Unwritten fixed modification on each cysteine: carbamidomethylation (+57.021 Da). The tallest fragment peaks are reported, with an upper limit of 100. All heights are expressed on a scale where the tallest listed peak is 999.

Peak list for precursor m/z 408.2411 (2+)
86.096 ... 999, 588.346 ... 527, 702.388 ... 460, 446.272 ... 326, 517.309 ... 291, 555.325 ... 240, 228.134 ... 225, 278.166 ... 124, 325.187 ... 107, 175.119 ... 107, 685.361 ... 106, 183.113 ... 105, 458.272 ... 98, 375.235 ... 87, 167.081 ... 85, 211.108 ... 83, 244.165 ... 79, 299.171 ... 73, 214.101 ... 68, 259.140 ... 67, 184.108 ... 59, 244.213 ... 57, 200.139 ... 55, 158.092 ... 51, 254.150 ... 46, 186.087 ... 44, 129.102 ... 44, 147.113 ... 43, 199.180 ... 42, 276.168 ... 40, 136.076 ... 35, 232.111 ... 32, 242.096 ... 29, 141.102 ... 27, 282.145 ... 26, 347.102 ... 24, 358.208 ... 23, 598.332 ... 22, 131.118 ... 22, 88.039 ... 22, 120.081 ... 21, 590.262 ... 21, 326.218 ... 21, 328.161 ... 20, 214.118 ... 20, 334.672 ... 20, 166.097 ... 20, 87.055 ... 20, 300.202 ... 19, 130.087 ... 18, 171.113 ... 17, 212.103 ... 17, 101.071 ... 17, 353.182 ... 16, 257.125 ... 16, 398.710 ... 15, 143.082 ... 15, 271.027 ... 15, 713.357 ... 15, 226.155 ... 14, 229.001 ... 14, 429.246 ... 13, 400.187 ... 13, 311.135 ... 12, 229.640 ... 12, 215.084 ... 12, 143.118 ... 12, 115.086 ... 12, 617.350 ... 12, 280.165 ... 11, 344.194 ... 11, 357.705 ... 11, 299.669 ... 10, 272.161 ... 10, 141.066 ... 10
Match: INAAAVTR, 99%
Monoisotopic mass: 814.4661 Da
Bond coverage: 7 of 7
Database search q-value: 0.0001
Neutral mass: 814.468 Da
Order not shown by the fragments: none
Fragment matches: 86.096 [imm. L/I]; 87.055 [imm. N]; 115.086 [AA-CO internal]; 143.082 [AA internal]; 143.118 [AV-CO internal]; 158.092 [y1-NH3]; 171.113 [AV internal]; 175.119 [y1]; 186.087 [NA internal]; 200.139 [a2]; 211.108 [b2-NH3]; 214.118 [AAA internal]; 228.134 [b2]; 254.150 [AVT-H2O internal]; 257.125 [NAA internal]; 259.140 [y2-NH3]; 272.161 [AVT internal]; 276.168 [y2]; 282.145 [b3-NH3]; 299.171 [b3]; 328.161 [NAAA internal]; 353.182 [b4-NH3]; 358.208 [y3-NH3]; 375.235 [y3]; 429.246 [y4-NH3]; 446.272 [y4]; 517.309 [y5]; 588.346 [y6]; 685.361 [y7-NH3]; 702.388 [y7]

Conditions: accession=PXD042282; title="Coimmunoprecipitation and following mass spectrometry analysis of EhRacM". Sample from Entamoeba histolytica HM-1:IMSS. Sample details: strain: HM-1:IMSS; material: trophozoites; genotype: empty vector (pEhEx-HA mock); treatment: DSP crosslinking; medium: BIS medium; extract: anti-HA co-immunoprecipitation eluate. The proteins had been digested by trypsin. Measured on Orbitrap Fusion Lumos.